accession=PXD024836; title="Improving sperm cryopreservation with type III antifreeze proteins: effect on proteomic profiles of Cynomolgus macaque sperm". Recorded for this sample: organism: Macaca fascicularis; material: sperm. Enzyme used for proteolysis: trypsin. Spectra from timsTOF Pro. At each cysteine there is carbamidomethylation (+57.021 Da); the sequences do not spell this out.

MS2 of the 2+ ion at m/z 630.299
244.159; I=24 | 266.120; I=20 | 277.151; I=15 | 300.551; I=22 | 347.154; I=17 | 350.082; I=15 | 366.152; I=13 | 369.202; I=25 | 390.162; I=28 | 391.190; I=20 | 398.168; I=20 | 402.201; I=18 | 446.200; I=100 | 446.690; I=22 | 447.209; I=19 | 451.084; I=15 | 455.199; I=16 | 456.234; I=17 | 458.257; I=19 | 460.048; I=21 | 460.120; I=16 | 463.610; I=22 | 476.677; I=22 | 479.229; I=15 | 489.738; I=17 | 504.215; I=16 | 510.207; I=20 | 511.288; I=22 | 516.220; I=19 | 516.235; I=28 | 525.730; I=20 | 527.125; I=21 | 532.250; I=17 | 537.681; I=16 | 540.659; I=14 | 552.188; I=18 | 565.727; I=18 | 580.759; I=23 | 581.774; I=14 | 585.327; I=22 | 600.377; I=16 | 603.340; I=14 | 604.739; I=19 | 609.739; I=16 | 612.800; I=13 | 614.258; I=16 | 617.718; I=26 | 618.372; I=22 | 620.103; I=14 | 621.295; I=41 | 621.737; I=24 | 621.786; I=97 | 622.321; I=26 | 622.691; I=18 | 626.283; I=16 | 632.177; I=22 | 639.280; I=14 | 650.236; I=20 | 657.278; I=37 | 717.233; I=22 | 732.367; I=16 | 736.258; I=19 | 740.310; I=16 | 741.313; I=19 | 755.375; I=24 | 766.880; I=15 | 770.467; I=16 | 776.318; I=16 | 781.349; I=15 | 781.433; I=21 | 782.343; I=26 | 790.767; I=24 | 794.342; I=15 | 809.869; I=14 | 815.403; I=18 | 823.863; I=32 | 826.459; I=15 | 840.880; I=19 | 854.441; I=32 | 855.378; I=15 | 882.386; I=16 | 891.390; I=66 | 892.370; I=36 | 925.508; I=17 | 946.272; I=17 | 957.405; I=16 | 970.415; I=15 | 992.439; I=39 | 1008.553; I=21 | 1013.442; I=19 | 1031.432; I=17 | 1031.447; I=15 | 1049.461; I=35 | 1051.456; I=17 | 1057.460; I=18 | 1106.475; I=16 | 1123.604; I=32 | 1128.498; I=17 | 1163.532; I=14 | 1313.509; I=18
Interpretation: PLGTPHQHGCR
Estimated confidence: 99%
Chemical formula: C52H82N20O15S; Monoisotopic mass: 1258.5989 Da; Explained intensity: 21%; Cleavages seen: 6 of 10; Observed mass: 1258.583 Da; Residues whose order the peaks leave open: Q7-R11
Peaks accounted for: 657.278 y5; 794.342 y6; 891.390 y7; 446.200 y7++; 992.439 y8; 1049.461 y9; 581.774 y10++; 1031.447 y9-H2O; 621.295 parent-H2O++; 621.786 parent-NH3++